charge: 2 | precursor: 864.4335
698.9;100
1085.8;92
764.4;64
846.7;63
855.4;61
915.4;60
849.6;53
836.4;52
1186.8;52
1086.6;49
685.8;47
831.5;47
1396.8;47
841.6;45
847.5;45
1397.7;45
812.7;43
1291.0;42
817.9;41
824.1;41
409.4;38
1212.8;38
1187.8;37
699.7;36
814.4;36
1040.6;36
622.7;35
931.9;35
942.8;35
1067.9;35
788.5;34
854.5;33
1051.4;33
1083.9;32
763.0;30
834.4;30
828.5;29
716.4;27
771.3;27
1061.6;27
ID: N[Deamidated]TDPLTGLTFFEMIK
Assignment confidence: about even, 55%
Fragment matches:
698.9 → y(12)++
814.4 → y(6)
855.4 → p-H2O++
915.4 → y(7)
1061.6 → b(10)
1085.8 → y(9)
1086.6 → y(9) iso1
1186.8 → y(10)
1187.8 → y(10) iso1
1396.8 → y(12)
1397.7 → y(12) iso1

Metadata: Organisms in this study: Bathymodiolus thermophilus and Bathymodiolus azoricus. Conditions of this sample: material: gill tissue. The protease used was trypsin. MS2 resolution: low (0.5 m/z tolerance).